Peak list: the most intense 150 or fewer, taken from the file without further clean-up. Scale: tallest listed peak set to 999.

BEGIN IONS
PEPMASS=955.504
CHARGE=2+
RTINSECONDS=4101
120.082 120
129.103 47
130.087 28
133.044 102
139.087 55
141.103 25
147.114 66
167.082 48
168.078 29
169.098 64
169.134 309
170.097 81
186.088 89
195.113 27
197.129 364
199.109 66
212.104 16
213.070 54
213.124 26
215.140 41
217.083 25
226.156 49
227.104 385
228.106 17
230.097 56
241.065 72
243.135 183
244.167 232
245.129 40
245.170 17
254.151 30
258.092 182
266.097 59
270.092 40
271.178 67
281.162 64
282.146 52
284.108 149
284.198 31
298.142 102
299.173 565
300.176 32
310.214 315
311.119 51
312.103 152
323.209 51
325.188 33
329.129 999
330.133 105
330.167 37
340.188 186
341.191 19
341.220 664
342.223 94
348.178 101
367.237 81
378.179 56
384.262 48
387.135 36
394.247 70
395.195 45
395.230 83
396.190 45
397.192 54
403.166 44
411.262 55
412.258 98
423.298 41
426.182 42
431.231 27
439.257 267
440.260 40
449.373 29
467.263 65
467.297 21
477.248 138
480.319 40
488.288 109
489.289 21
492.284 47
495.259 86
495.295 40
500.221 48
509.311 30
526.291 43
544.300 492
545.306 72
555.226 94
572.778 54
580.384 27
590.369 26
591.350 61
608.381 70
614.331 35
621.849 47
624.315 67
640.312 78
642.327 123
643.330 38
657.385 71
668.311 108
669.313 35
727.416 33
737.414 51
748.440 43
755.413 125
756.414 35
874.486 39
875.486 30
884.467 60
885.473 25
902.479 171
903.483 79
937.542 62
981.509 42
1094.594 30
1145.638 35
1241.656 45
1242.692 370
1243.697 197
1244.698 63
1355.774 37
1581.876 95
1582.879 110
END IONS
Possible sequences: {"C[+57.0215]PAPELPGGPSVFIFPPK": "99%"}
Theoretical neutral mass: 1908.9808 Da; From protein: Immunoglobulin heavy constant mu (IGHM, H9GZQ9); Protein positions: 236-253; Measured neutral mass: 1908.993 Da
Fragment annotation: 147.114: y1, 244.167: y2, 341.220: y3, 488.288: y4, 748.440: y6, 1145.638: y11, 1242.692: y12, 621.849: y12(2+), 1355.774: y13, 1581.876: y15, 258.092: b2, 329.129: b3, 426.182: b4, 555.226: b5, 668.311: b6, 129.103: y1-18, 130.087: y1-17, 226.156: y2-18, 323.209: y3-18, 311.119: b3-18, 133.044: a1, 230.097: a2, 640.312: a6, 212.104: internal PGG, 298.142: internal APE, 325.188: internal LPGG, 340.188: internal PEL, 395.195: internal PAPE, 396.190: internal PGGPS, 431.231: internal PSVF, 495.259: internal PGGPSV, 120.082: immonium F, 245.170: y2 isotope, 330.133: b3 isotope, 341.191: internal PEL isotope, 342.223: y3 isotope, 489.289: y4 isotope, 669.313: b6 isotope, 1243.697: y12 isotope, 1244.698: y12 2nd isotope, 1582.879: y15 isotope

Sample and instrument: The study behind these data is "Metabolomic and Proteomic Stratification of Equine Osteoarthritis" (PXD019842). The sample was obtained from Equus caballus. Recorded for this sample: material: synovial fluid; extract: ProteoMiner depleted. Protease used: trypsin. Instrument used: Q Exactive.